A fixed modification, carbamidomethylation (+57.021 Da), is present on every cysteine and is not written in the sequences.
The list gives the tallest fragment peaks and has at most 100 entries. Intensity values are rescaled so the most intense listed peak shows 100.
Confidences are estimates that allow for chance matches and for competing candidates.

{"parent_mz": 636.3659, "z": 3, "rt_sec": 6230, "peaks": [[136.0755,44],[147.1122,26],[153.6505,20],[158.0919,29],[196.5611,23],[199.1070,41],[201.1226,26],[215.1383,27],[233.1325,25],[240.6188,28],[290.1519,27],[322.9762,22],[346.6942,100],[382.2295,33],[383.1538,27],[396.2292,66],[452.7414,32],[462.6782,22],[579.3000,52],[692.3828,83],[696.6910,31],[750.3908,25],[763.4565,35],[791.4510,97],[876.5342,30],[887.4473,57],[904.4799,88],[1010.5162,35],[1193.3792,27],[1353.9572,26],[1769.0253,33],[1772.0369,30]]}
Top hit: RGHEVLVLVPESSLLMK, very likely
Modifications: none; Formula: C85H147N23O24S; Error: +2.5 ppm; Bonds covered: 6 of 16; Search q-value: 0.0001; From protein: UDP-glucuronosyltransferase (UGT1A1, A0A671XNX3); Location: 52-68; Residues whose order the peaks leave open: R1-E4, L8-V9, P10-M16
Explained peaks: 147.1122 -> y1, 201.1226 -> int. SL, 240.6188 -> b4²⁺, 290.1519 -> b5²⁺, 346.6942 -> b6²⁺, 396.2292 -> b7²⁺, 452.7414 -> y8²⁺, 579.3000 -> b5, 692.3828 -> b6, 763.4565 -> a7, 791.4510 -> b7, 887.4473 -> y8-NH3, 904.4799 -> y8

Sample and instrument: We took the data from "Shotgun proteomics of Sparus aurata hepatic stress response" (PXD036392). The material is from Sparus aurata. Experimental condition: material: liver; trial: overcrowding; time: 54 days. enzyme=trypsin. The measurements were made on Q Exactive.